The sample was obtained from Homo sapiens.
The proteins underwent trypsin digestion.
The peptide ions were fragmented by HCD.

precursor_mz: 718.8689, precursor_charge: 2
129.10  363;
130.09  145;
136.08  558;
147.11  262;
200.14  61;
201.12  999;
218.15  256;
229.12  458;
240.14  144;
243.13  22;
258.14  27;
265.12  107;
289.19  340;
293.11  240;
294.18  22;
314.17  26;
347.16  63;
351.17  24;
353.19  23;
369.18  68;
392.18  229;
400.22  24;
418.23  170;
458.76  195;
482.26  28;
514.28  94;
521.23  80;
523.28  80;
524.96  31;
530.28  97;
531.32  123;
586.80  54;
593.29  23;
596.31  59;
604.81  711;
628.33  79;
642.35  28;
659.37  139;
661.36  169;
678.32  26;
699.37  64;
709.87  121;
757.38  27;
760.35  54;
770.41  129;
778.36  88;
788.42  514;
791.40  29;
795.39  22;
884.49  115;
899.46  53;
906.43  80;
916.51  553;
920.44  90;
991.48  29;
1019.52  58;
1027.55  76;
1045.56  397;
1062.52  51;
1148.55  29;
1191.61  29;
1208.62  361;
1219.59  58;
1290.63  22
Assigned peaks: 147.11: y1, 218.15: y2, 289.19: y3, 418.23: y4, 531.32: y5, 659.37: y6, 788.42: y7, 916.51: y8, 458.76: y8++, 1045.56: y9, 523.28: y9++, 1208.62: y10, 604.81: y10++, 661.36: y11++, 229.12: b2, 392.18: b3, 521.23: b4, 778.36: b6, 906.43: b7, 1019.52: b8, 1148.55: b9, 1219.59: b10, 1290.63: b11, 129.10: y1-H2O, 130.09: y1-NH3, 200.14: y2-H2O, 400.22: y4-H2O, 642.35: y6-NH3, 770.41: y7-H2O, 1027.55: y9-H2O, 596.31: y10-NH3++, 760.35: b6-H2O, 201.12: a2, 709.87: p-H2O++, 240.14: int EK-H2O, 243.13: int LE, 258.14: int EK, 265.12: int YE-CO, 293.11: int YE, 314.17: int LEA, 136.08: imm(Y)
Peptide call: DIYEKQ[Deamidated]QLEAAK
Match confidence: very strong, 99%
Lower-ranked matches: -
PTMs: deamidation on Q6; Chemical formula: C63H101N15O23; Error: +2.6 ppm; Explained intensity: 88%; Bonds covered: 11 of 11; From protein: Ankyrin repeat and MYND domain-containing protein 2 (ANKMY2, Q8IV38); Measured neutral mass: 1435.723 Da; Residues whose order the peaks leave open: none